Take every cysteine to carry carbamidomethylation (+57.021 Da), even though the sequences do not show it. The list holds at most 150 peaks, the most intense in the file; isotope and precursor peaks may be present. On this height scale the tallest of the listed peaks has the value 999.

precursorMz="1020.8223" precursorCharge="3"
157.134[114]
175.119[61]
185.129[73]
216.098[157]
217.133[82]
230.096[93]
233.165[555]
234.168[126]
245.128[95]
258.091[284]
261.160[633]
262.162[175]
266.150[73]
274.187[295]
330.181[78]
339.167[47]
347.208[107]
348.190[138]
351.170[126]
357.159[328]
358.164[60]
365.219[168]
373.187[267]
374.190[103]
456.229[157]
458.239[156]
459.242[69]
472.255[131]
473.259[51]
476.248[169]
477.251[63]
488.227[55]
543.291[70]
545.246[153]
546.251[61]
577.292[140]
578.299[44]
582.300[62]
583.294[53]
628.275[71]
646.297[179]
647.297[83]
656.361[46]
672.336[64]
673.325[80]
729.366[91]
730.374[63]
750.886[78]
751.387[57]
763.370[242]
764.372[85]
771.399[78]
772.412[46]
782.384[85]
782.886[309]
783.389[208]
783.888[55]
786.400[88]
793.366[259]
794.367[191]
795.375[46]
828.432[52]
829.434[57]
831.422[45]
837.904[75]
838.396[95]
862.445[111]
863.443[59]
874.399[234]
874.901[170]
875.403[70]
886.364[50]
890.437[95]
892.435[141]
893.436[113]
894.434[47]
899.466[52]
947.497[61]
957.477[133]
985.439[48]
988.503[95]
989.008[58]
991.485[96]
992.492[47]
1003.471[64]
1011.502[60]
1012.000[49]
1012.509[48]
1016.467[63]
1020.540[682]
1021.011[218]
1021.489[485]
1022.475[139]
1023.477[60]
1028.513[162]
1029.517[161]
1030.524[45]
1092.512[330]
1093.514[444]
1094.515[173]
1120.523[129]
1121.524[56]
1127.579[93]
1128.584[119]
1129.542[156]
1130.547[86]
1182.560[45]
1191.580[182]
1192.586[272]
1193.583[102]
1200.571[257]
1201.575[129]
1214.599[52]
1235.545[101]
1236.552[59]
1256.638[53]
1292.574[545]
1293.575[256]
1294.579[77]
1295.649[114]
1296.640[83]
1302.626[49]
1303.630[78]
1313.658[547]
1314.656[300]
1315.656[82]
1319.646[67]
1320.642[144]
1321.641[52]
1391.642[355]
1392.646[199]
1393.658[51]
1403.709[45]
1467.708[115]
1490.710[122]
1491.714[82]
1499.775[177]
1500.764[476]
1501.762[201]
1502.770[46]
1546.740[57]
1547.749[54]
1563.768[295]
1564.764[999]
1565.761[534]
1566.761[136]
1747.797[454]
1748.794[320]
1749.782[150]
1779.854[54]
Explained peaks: 175.119: y1; 274.187: y2; 476.248: y4; 577.292: y5; 763.370: y6; 862.445: y7; 991.485: y8; 1120.523: y9; 1235.545: y10; 1292.574: y11; 1391.642: y12; 1490.710: y13; 1747.797: y15; 874.399: y15^2; 185.129: b2; 656.361: b6; 1129.542: b10; 1200.571: b11; 1313.658: b12; 458.239: y4-18; 373.187: y6-18^2; 1022.475: y18-17^2; 1182.560: b11-18; 1295.649: b12-18; 157.134: a2; 357.159: PCV internal; 456.229: PCVV internal; 628.275: PCVVGD internal; 358.164: PCV internal 13C; 459.242: y4-18 13C; 477.251: y4 13C; 578.299: y5 13C; 764.372: y6 13C; 863.443: y7 13C; 874.901: y15^2 13C; 875.403: y15^2 13C2; 992.492: y8 13C; 1121.524: y9 13C; 1130.547: b10 13C; 1201.575: b11 13C; 1236.552: y10 13C; 1293.575: y11 13C; 1294.579: y11 13C2; 1314.656: b12 13C; 1315.656: b12 13C2; 1392.646: y12 13C; 1393.658: y12 13C2; 1491.714: y13 13C; 1748.794: y15 13C; 1749.782: y15 13C2
Shortlist:
  ALN[Deamidated]DLKDQTEAIPCVVGDEEVWTSDVR	probable
Modifications: deamidation on N3; Elemental formula: C130H206N34O49S; Bond coverage: 17 of 26; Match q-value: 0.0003; Precursor neutral mass: 3059.445 Da

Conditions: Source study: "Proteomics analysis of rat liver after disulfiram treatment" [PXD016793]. Sample species: Rattus norvegicus. Sample details: strain: Sprague-Dawley; material: liver; treatment: disulfiram; dose: 100 mg/kg body weight; medium: standard diet; time: 12 weeks. Cleaved with trypsin. Fragment spectra were generated by HCD and measured on Q Exactive.